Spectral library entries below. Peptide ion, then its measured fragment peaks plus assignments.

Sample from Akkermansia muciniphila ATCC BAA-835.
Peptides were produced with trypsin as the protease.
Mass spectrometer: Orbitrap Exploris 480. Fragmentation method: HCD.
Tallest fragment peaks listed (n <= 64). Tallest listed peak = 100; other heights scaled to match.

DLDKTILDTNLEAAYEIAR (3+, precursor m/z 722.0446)
(102.06 7) imm(E);
(110.07 5);
(120.08 24);
(129.10 23);
(136.08 13) imm(Y);
(157.13 8) internal-IA-CO;
(159.09 15);
(173.13 6);
(175.12 16) y1;
(183.15 4);
(185.09 4);
(185.13 4) internal-IA;
(200.14 5);
(201.12 29) a2;
(215.14 7) internal-TI;
(216.10 7) internal-TN;
(217.08 5) internal-DT;
(229.12 14) b2;
(243.13 7) internal-LE;
(244.13 4) internal-DK;
(244.16 5);
(246.16 7) y2;
(331.13 4) internal-DTN;
(359.24 16) y3;
(472.24 4) b4;
(488.28 21) y4;
(555.28 6) b5-H2O;
(556.29 6);
(556.78 5);
(571.35 4);
(573.29 9) b5;
(621.83 10) b11++;
(651.35 53) y5;
(668.36 11) b6-H2O;
(686.37 22) b6;
(694.42 4);
(694.91 11);
(744.94 5);
(745.44 12);
(770.39 5);
(781.45 5) b7-H2O;
(793.42 100) y7;
(799.46 18) b7;
(806.46 5);
(818.97 6);
(819.47 8);
(876.49 6);
(901.47 5);
(904.45 7) y8-H2O;
(907.50 5);
(914.48 19) b8;
(922.46 76) y8;
(925.00 6);
(933.51 10);
(990.55 4);
(997.52 11) b9-H2O;
(1015.53 11) b9;
(1016.52 7);
(1035.55 15) y9;
(1111.56 7) b10-H2O;
(1112.56 8) b10-H2O iso1;
(1129.58 31) b10;
(1151.06 5);
(1151.55 9)
Estimated confidence: near certain, 99%

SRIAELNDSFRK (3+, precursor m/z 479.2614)
(101.07 7);
(102.06 8) imm(E);
(136.08 4);
(175.12 12);
(197.13 4);
(203.10 4);
(231.10 6);
(256.12 7);
(264.63 5);
(269.16 7) y4++;
(273.63 9);
(279.13 19);
(302.63 4);
(311.63 7);
(315.15 4);
(320.64 4);
(321.15 9);
(329.15 13);
(338.18 14);
(345.66 6);
(354.18 5);
(354.67 4);
(357.23 3) b3;
(363.18 10);
(371.70 4);
(383.70 4) y6++;
(409.22 3);
(428.26 11) b4;
(436.22 4);
(437.25 27);
(450.29 6) y3;
(461.89 4);
(467.58 7);
(467.90 13);
(473.58 19);
(511.23 7);
(524.25 4);
(528.25 6);
(529.23 18);
(537.31 15) y4;
(546.26 15);
(548.29 3);
(557.30 56) b5;
(566.29 42);
(622.26 4);
(623.32 4);
(629.30 13);
(634.33 4) y5-H2O;
(639.28 7);
(640.27 6);
(642.39 4) a6;
(649.33 3);
(652.34 19) y5;
(657.29 61);
(667.34 100);
(670.39 17) b6;
(742.38 8);
(749.36 10) y6-NH3;
(762.41 5);
(766.39 17) y6;
(767.38 5);
(770.38 9);
(780.43 14);
(784.43 4) b7
Estimated confidence: near certain, 99%